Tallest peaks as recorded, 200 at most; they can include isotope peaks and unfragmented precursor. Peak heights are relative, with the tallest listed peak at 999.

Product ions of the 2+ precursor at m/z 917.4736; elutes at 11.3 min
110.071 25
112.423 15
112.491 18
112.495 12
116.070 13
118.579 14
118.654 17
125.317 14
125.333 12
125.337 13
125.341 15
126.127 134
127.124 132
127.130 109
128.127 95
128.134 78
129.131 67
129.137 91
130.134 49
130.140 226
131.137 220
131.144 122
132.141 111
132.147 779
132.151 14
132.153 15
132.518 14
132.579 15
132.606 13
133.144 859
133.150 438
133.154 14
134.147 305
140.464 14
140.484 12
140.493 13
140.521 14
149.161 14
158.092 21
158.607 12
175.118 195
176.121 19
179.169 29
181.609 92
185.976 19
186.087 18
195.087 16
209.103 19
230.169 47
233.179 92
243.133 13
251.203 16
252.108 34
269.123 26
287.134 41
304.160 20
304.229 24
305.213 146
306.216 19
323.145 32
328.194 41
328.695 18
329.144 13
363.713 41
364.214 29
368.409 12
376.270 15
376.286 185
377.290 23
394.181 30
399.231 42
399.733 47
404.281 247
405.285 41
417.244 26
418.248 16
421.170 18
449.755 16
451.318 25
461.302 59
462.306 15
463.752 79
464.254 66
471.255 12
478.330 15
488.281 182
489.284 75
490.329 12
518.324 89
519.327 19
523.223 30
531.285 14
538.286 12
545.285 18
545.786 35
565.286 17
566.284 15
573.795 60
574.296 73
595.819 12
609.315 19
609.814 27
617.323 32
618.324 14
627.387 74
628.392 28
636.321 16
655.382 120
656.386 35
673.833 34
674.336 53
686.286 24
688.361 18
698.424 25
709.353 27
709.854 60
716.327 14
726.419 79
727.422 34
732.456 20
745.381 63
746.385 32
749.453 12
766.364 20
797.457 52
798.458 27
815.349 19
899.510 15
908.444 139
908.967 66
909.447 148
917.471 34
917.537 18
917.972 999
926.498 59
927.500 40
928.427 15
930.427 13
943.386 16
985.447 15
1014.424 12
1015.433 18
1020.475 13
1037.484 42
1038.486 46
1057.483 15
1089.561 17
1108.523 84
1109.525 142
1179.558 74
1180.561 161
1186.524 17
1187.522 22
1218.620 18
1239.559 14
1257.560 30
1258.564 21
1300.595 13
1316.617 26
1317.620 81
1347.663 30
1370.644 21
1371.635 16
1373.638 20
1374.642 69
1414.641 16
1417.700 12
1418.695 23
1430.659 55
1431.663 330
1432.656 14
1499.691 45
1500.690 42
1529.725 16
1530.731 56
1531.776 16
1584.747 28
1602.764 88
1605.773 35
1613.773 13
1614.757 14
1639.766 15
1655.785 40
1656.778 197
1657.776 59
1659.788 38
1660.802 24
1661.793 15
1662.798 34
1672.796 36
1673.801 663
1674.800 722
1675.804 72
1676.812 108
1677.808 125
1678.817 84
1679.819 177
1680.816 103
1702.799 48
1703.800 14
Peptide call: (tmtpro)-VGGHAAEYGAEALER, probability 0.99
Modified residues: a TMTpro tag on the N-terminus; Theoretical neutral mass: 1832.9342 Da; Mass error: -0.8 ppm; Share of listed intensity explained: 53%; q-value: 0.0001; Source protein: Hemoglobin subunit alpha (HBA, P01966); Position in protein: 18-32; Order not fixed by the main ion series: none
Marked peaks: y1 = 175.118; y2 = 304.160; y3 = 417.244; y4 = 488.281; y5 = 617.323; y6 = 688.361; y7 = 745.381; y8 = 908.444; y9 = 1037.484; y10 = 1108.523; y11 = 1179.558; y12 = 1316.617; y13 = 1373.638; y14 = 1430.659; b1 = 404.281; b2 = 461.302; b3 = 518.324; b4 = 655.382; b5 = 726.419; b6 = 797.457; b7 = 926.498; b7(2+) = 463.752; b8 = 1089.561; b8(2+) = 545.285; b9(2+) = 573.795; b10(2+) = 609.315; b11(2+) = 673.833; b12 = 1417.700; b12(2+) = 709.353; y1-NH3 = 158.092; y2-NH3 = 287.134; y3-H2O = 399.231; y4-NH3 = 471.255; a1 = 376.286; a3 = 490.329; a4 = 627.387; a5 = 698.424; prec(2+) = 917.471; GGH internal = 252.108; GGHA internal = 323.145; GAEA internal = 329.144; AEYG internal = 421.170; imm(H) = 110.071; tag ion = 305.213; reporter ion = 126.127; reporter ion = 127.124; reporter ion = 127.130; reporter ion = 128.127; reporter ion = 128.134; reporter ion = 129.131; reporter ion = 129.137; reporter ion = 130.134; reporter ion = 130.140; reporter ion = 131.137; reporter ion = 131.144; reporter ion = 132.141; reporter ion = 132.147; reporter ion = 132.151; reporter ion = 132.153; reporter ion = 133.144; reporter ion = 133.150; reporter ion = 133.154; reporter ion = 134.147; y1 13C = 176.121; tag ion 13C = 306.216; a1 13C = 377.290; b1 13C = 405.285; b2 13C = 462.306; b7(2+) 13C = 464.254; y4 13C = 489.284; b3 13C = 519.327; b9(2+) 13C = 574.296; b10(2+) 13C = 609.814; y5 13C = 618.324; a4 13C = 628.392; b4 13C = 656.386; b11(2+) 13C = 674.336; b5 13C = 727.422; y7 13C = 746.385; b6 13C = 798.458; y8 13C = 909.447; b7 13C = 927.500; y9 13C = 1038.486

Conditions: The material is from Homo sapiens. Experimental condition: material: Merkel cell carcinoma cells. For digestion, trypsin was used. MS2 spectra: HCD, acquired on Orbitrap Eclipse.